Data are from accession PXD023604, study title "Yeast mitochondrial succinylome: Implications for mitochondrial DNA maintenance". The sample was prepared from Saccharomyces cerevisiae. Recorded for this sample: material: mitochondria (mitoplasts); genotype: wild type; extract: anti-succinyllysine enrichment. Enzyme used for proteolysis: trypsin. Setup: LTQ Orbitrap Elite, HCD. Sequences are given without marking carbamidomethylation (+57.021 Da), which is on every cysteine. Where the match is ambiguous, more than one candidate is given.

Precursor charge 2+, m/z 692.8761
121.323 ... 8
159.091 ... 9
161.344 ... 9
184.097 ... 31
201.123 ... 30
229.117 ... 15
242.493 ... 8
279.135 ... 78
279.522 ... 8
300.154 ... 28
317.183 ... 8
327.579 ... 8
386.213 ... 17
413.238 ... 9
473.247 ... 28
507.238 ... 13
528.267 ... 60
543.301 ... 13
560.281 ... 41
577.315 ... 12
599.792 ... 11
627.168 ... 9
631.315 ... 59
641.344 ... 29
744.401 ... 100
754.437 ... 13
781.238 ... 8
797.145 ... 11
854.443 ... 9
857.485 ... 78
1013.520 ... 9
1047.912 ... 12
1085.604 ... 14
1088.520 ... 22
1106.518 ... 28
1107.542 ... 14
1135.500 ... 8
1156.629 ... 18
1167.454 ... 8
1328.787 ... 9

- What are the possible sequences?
    DIAK[+100.0160]ILASSPNR: 0.99

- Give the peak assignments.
  386.213 (y3), 473.247 (y4), 560.281 (y5), 631.315 (y6), 744.401 (y7), 857.485 (y8), 1085.604 (y9), 543.301 (y9++), 1156.629 (y10), 229.117 (b2), 300.154 (b3), 528.267 (b4), 641.344 (b5), 754.437 (b6), 413.238 (b7++), 201.123 (a2)

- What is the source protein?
  Prohibitin-2 (PHB2, P50085), residues 276 to 287.

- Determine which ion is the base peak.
  The peak at m/z 744.401 is assigned to y7, which represents the last 7 residues (LASSPNR), charge 1+.

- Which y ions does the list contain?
  y3, y4, y5, y6, y7, y8, y9 and y10.